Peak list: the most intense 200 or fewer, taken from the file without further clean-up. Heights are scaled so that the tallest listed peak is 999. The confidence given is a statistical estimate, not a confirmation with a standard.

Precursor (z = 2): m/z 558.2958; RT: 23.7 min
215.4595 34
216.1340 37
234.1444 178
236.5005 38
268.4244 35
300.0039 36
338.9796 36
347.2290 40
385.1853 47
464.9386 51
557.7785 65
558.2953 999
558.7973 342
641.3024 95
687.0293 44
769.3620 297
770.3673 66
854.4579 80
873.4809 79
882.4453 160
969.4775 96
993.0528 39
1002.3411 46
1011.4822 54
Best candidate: RYSAYQISK
P(correct): 0.99
Alternatives: none in contention
Theoretical neutral mass: 1114.5771 Da
Precursor error: -0.1 ppm
Explained intensity: 79%
Bonds covered: 4 of 8
Protein's organism: Chaetomium thermophilum
Measured neutral mass: 1114.577 Da
Stretches of unproven order: R1-Y5
Fragment assignments:
558.2953: precursor++
558.7973: precursor++ isotope
769.3620: b6+
234.1444: y2+
882.4453: b7+
969.4775: b8+
641.3024: b5+
770.3673: b6+ isotope
385.1853: b6++
347.2290: y3+
216.1340: y2-H2O+

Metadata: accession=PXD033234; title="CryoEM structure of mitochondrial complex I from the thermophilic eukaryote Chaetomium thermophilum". The biological source of the sample is Thermochaetoides thermophila. Sample conditions: material: purified mitochondrial complex I. Peptides were generated by digestion with trypsin. Instrument = Orbitrap Fusion Lumos; fragmentation = HCD.